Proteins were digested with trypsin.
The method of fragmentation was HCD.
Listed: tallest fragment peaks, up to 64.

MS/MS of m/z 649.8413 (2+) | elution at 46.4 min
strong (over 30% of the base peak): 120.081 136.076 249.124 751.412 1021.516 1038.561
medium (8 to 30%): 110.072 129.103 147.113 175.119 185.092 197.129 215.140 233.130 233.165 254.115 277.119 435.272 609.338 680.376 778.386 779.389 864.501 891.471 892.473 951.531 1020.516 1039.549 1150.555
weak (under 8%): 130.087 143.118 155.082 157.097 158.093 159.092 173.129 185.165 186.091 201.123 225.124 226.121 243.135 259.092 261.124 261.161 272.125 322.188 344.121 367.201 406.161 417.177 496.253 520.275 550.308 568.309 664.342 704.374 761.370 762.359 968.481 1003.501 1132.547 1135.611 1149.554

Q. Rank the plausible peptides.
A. YPSSIAALSFSR (99%)

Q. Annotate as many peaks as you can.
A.
175.119,y1+
496.253,y4+
609.338,y5+
680.376,y6+
751.412,y7+
864.501,y8+
951.531,y9+
1038.561,y10+
1135.611,y11+
568.309,y11++
261.124,b2+
158.093,y1-NH3+
367.201,y7-H2O++
417.177,b4-H2O+
233.130,a2+
157.097,int(PS-CO)
173.129,int(SI-CO)
185.092,int(PS)
201.123,int(SI)
254.115,int(PSS-H2O)
272.125,int(PSS)
120.081,imm(F)
136.076,imm(Y)

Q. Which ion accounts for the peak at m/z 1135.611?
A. The peak at m/z 1135.611 is the ion y11+, which here means the last 11 residues (PSSIAALSFSR), charge 1+.